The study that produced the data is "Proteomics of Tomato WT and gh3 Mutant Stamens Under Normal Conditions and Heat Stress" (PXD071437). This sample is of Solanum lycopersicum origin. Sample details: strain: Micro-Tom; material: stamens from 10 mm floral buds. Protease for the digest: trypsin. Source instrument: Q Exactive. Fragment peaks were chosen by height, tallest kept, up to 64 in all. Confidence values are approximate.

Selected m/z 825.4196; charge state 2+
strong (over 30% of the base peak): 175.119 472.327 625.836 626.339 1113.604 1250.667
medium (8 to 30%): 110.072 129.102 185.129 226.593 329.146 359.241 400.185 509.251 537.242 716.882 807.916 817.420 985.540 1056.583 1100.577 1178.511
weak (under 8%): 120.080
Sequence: AEQAHGANNGLDIALR (0.99)
Modified residues: none; Molecular formula: C68H112N24O24; Precursor error: -2.1 ppm; Share of listed intensity explained: 82%; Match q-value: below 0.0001; Residues the ladder does not order: A1-Q3, N8-D12, A14-L15
Fragment assignments: 175.119 [y1], 359.241 [y3], 472.327 [y4], 985.540 [y9], 1056.583 [y10], 1113.604 [y11], 1250.667 [y12], 625.836 [y12(2+)], 329.146 [b3], 400.185 [b4], 537.242 [b5], 1178.511 [b12], 509.251 [a5], 185.129 [int(IA)], 110.072 [imm. H], 626.339 [y12(2+) M+1]